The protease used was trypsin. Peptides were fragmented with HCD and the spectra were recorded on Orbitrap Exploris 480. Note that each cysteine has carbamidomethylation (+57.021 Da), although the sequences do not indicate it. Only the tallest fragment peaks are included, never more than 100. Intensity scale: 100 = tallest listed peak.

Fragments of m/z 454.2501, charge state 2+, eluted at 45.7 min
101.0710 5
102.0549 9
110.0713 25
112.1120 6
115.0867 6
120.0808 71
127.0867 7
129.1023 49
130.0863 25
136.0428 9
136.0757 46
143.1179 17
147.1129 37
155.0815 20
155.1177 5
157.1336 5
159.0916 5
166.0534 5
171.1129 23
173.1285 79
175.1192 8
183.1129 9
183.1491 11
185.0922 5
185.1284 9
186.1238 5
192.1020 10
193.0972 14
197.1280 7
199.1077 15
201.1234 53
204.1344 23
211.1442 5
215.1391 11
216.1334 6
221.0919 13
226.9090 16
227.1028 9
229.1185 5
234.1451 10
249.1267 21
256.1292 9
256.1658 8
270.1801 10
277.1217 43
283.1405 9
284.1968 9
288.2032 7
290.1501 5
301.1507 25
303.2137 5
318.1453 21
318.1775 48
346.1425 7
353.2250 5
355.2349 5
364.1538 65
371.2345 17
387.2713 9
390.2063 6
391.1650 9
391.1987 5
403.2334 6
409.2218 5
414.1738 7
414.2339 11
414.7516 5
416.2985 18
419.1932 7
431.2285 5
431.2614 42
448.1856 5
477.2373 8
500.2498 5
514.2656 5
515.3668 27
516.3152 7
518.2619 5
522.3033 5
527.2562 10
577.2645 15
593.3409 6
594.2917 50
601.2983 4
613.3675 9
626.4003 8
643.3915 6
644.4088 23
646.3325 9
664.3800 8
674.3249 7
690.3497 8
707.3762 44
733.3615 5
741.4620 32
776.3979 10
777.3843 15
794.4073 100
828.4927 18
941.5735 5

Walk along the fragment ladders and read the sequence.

The neutral mass of the precursor (m/z 454.2501, 2+) is 906.486 Da.

From the C-terminus, the y series, with water plus one proton (19.018) as its origin:
y1 147.1129: +128.0951 = K
y2 204.1344: +57.0215 = G
y3 318.1775: +114.0431 = N
y4 431.2614: +113.0839 = L/I
y5 594.2917: +163.0303 = M(+31.99)
y6 707.3762: +113.0845 = L/I
y7 794.4073: +87.0311 = S
Final y -> MH+: 113.09 = L/I

b-ion series, N-terminus onward, starting at 1.007 (a proton):
b2 201.1234: +200.1161 = a gap, perhaps L/I + S, or T + V
b4 477.2373: +276.1139 = a gap, perhaps E + F

Answer: the peptide is ISLM(diox)LNGK, with calculated mass 906.484 Da. The steps do not tell L from I, so the letters chosen there are not shown by the ladders.

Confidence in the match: 90%
Fragment ions: 129.1023 (y1-H2O), 130.0863 (y1-NH3), 147.1129 (y1), 173.1285 (a2), 183.1129 (b2-H2O), 186.1238 (y2-H2O), 201.1234 (b2), 204.1344 (y2), 216.1334 (y4(2+)), 301.1507 (y3-NH3), 318.1775 (y3), 346.1425 (SLM(diox)-H2O internal), 364.1538 (SLM(diox) internal), 390.2063 (LM(diox)L internal), 391.1650 (M(diox)LN internal), 414.2339 (y4-NH3), 431.2614 (y4), 448.1856 (M(diox)LNG internal), 477.2373 (b4), 577.2645 (y5-NH3), 594.2917 (y5), 690.3497 (y6-NH3), 707.3762 (y6), 776.3979 (y7-H2O), 777.3843 (y7-NH3), 794.4073 (y7)